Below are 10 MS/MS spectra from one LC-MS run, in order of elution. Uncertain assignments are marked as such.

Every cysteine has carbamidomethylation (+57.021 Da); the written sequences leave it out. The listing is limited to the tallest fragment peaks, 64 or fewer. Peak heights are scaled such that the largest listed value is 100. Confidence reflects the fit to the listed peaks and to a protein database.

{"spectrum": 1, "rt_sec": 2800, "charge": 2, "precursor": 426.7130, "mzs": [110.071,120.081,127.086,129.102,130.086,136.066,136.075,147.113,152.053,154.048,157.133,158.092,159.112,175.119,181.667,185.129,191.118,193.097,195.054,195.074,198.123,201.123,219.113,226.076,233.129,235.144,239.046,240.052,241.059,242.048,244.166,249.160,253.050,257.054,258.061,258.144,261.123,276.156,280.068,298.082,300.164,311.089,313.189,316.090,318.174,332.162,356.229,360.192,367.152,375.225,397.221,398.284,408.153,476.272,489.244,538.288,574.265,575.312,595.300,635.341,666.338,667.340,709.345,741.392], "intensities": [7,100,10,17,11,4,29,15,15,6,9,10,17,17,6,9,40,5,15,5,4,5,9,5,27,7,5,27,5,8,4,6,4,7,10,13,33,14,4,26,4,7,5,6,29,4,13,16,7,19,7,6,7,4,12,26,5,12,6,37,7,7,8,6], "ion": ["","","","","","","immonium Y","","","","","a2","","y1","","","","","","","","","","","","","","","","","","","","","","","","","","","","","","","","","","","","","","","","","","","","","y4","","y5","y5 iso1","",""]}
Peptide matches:
- NAAAYWR selected as M+1, 60%

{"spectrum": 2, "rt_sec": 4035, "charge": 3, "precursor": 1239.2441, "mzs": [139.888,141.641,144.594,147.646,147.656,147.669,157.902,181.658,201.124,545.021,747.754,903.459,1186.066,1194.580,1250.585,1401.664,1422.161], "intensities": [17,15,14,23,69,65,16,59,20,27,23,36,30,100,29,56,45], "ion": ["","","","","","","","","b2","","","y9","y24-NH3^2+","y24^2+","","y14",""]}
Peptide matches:
- VTVNAEGSDPNDQPPLESHSPAAPAESNPIASSDSAR selected as M+1, 55%

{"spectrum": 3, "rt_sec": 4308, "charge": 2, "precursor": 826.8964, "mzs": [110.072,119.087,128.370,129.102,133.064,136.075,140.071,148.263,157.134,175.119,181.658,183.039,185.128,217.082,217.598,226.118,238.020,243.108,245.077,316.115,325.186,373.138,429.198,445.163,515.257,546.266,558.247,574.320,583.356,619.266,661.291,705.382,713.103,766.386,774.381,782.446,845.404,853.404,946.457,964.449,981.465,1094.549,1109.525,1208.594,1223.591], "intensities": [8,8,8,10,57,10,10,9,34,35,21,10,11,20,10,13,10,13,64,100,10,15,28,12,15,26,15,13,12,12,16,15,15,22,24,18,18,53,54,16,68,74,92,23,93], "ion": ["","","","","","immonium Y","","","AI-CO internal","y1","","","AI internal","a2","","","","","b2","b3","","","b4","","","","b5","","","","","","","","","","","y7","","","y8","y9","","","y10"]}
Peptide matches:
- DEAIEIQSAEVYER selected as M+1, 99%

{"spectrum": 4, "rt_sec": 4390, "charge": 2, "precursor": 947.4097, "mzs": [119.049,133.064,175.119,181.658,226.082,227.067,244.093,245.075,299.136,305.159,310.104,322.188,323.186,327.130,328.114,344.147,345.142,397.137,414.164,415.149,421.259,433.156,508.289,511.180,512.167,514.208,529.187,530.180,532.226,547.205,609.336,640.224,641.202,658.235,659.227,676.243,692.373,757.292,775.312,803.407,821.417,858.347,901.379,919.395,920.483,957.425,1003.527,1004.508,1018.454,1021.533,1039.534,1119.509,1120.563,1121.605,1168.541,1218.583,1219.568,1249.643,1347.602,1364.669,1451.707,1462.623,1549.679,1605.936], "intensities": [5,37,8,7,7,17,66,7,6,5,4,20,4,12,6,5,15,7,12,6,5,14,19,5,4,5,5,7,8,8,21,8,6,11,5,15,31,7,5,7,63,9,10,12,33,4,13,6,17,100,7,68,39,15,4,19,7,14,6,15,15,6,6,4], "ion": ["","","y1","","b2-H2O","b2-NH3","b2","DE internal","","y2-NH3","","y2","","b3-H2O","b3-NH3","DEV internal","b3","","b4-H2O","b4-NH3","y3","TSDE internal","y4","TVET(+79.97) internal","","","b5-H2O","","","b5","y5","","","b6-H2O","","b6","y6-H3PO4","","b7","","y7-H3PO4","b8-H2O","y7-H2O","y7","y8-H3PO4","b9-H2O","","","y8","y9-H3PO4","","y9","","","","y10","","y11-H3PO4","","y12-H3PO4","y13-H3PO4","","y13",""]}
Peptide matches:
- DQTSDEVTVET(+79.97)TSVFR, 90%
- DQTSDEVTVETT(+79.97)SVFR, 5%
Same sequence; the site is what is uncertain.

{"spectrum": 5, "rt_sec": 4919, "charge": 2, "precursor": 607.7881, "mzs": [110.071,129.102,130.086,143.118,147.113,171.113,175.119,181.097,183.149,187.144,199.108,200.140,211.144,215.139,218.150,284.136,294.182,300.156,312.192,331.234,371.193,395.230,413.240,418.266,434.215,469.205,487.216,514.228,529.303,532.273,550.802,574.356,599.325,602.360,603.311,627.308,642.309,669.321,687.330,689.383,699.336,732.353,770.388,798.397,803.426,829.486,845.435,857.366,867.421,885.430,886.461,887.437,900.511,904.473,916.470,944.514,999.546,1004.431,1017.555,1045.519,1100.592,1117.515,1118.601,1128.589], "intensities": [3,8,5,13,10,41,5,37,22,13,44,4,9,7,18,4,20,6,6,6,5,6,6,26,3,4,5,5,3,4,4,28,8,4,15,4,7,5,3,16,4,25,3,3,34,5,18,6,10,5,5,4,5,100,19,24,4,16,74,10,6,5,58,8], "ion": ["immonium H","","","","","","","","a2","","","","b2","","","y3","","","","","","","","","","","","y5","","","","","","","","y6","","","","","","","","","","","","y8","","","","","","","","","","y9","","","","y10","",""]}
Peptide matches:
- PLFDDITEGHA, 80%

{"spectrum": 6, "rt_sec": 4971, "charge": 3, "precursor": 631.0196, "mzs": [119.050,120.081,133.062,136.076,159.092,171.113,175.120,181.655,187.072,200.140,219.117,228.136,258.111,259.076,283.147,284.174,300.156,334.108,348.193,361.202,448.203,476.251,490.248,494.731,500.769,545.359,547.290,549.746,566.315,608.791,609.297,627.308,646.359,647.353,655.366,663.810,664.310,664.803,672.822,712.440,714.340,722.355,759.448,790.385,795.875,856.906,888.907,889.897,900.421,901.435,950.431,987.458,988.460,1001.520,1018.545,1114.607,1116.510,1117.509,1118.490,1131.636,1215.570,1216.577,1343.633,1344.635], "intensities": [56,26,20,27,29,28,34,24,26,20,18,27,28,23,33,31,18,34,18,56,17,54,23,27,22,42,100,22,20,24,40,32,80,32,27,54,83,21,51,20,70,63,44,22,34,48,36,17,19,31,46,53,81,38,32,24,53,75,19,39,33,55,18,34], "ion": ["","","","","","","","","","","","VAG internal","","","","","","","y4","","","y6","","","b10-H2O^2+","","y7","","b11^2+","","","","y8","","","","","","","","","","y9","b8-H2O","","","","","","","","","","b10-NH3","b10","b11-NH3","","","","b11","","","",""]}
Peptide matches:
- QAVVHEGSPLLIVAGAGSGK selected as M+1, 90%

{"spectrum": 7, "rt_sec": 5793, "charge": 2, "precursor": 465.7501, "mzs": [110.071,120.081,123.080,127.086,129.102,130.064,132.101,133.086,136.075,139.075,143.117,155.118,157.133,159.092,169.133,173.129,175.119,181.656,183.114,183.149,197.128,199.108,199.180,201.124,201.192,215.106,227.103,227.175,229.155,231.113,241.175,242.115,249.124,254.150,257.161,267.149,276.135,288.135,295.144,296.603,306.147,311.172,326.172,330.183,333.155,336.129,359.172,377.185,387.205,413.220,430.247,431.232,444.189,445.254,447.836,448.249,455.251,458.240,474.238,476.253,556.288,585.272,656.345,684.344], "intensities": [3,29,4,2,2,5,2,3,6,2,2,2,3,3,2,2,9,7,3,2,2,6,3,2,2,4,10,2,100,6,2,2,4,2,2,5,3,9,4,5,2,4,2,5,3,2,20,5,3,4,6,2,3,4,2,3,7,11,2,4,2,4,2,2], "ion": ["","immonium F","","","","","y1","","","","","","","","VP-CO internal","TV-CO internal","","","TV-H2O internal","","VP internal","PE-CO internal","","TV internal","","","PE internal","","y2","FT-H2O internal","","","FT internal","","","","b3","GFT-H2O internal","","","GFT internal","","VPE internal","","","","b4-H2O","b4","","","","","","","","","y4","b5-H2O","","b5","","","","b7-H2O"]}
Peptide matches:
- AGFTVPEPL, 98%

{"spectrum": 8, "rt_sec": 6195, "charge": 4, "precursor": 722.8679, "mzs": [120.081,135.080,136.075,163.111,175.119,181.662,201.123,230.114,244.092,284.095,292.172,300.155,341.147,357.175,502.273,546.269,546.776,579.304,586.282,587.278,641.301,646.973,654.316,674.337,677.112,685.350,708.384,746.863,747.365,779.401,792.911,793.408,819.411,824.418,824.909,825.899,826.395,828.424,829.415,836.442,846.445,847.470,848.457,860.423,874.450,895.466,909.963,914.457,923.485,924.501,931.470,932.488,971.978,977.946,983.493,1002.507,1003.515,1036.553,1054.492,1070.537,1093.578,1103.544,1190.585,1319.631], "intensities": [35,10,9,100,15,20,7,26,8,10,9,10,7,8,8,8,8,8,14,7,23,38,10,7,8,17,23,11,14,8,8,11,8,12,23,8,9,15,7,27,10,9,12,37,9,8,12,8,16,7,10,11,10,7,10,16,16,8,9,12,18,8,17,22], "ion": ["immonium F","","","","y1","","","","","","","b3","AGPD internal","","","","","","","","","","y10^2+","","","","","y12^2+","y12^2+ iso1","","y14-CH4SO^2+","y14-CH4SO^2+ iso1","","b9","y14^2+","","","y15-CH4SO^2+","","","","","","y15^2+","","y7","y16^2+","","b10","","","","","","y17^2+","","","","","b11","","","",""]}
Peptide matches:
- LGEIAGPDAVFVAGVGQHQM(+15.99)W(+3.99)AAQFIR, 35%

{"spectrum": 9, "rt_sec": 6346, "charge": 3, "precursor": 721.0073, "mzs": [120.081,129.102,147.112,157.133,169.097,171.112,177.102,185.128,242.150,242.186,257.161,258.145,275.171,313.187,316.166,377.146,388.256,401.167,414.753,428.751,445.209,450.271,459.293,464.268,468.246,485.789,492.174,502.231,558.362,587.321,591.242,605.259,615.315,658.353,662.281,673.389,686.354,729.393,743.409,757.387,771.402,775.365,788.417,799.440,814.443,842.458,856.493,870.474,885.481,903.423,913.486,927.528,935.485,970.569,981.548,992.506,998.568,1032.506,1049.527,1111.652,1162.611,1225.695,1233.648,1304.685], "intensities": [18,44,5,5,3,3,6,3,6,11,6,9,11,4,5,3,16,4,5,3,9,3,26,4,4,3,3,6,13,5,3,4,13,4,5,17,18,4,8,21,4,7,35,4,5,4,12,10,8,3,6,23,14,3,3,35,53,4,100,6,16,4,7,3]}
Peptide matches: no reliable match

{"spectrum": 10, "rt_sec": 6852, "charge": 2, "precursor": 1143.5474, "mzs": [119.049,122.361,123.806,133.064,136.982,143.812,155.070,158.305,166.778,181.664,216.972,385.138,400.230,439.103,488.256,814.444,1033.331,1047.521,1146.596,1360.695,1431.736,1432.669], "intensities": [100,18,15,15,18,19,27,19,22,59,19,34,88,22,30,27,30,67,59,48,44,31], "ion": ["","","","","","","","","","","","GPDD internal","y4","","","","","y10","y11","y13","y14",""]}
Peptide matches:
- EEVGPDDIADVVSAW(+31.99)TGIPAGR, 35%

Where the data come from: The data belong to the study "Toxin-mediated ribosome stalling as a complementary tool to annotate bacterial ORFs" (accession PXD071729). Species sampled: Mycobacterium tuberculosis H37Rv. Proteolytic enzyme: trypsin. Which instrument? Orbitrap Eclipse.